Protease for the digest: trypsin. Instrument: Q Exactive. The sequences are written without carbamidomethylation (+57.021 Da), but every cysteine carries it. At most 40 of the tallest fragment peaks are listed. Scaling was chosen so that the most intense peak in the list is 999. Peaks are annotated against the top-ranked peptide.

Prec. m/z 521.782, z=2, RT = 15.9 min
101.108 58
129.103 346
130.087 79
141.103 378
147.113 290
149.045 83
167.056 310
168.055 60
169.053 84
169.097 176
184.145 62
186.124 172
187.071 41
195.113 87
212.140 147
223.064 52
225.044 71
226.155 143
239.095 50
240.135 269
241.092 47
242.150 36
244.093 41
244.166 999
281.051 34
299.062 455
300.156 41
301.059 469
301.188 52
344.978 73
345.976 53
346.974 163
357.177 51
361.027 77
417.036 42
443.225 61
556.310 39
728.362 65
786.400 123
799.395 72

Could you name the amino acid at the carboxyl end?
Lysine, written K.

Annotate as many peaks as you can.
101.108 is immonium K, 129.103 is y1-H2O, 130.087 is y1-NH3, 147.113 is y1, 187.071 is b2, 226.155 is y2-H2O, 242.150 is y5-NH3++, 244.166 is y2, 300.156 is b3, 357.177 is int. DLQ, 728.362 is b7, 799.395 is b8

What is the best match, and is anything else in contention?
ADLQDGKAPK [very strong, 99%]

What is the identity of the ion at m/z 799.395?
The peak at m/z 799.395 belongs to b8, i.e. the first 8 residues (ADLQDGKA), charge 1+.

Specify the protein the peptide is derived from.
Coiled-coil domain containing 196 (CCDC196, A0A9L0RLP2), residues 137 to 146.